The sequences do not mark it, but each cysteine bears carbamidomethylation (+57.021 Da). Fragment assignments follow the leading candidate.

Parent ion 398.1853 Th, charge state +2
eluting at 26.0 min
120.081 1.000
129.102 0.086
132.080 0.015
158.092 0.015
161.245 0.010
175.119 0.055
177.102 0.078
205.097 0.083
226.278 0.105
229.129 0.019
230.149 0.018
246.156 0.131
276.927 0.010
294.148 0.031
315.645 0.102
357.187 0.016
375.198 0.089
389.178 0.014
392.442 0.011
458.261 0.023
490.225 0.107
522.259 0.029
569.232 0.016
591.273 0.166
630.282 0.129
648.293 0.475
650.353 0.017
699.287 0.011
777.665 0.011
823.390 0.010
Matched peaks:
175.119: y1
246.156: y2
375.198: y3
490.225: y4
591.273: y5
648.293: y6
205.097: b2
158.092: y1-NH3
229.129: y2-NH3
357.187: y3-H2O
630.282: y6-H2O
315.645: y6-H2O^2
177.102: a2
389.178: precursor-H2O^2
120.081: imm F
Best match: FGTDEAR (prob. 0.99)
Theoretical neutral mass: 794.3559 Da
Precursor error: +0.2 ppm
Explained intensity: 86%
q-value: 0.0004
Source protein: Elongation factor Tu, chloroplastic (CHLRE_12g516200v5, A8JHX9)
Organism: Chlamydomonas reinhardtii
Order not shown by the fragments: none

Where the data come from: The study covers Synechocystis sp. PCC 6803 and Chlamydomonas reinhardtii. enzyme=trypsin. Fragmentation mode: HCD.